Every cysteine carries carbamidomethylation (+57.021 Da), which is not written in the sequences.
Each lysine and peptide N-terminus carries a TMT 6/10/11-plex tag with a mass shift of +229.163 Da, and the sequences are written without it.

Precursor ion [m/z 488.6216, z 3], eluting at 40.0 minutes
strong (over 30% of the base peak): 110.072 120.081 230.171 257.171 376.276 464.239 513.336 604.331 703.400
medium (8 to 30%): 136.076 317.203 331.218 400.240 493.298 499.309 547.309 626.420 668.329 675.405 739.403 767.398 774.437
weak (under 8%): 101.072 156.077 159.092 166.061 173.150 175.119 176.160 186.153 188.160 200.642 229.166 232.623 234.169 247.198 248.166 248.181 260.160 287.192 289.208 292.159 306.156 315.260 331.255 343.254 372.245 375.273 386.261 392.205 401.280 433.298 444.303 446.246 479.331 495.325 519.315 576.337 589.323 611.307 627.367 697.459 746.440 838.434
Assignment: SM[Oxidation]FGVAIHK
Assignment confidence: near certain
Other candidates: nothing close
Modifications: oxidation on M2; Molecular formula: C61[13C]8H112N14[15N]2O16S; Share of listed intensity explained: 75%; Bonds covered: 8 of 8; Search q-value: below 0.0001; Protein: Kelch-like protein 41 (Klhl41, A2AUC9); Order not shown by the fragments: none
Marked peaks: y1 (376.276); y2 (513.336); y2^2+ (257.171); y3 (626.420); y4 (697.459); b1 (317.203); b2 (464.239); b3 (611.307); b4 (668.329); b5 (767.398); b6 (838.434); y2-18 (495.325); b2-64 (400.240); b3-64 (547.309); b4-64 (604.331); b5-64 (703.400); b6-64 (774.437); a1 (289.208); a5 (739.403); imm(H) (110.072); imm(F) (120.081); tag ion (230.171)

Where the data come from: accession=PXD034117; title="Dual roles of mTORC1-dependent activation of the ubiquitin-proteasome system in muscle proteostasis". In terms of species, the sample is from Mus musculus. Experimental condition: material: skeletal muscle. The sample was digested using trypsin. Analysis was carried out on Q Exactive HF.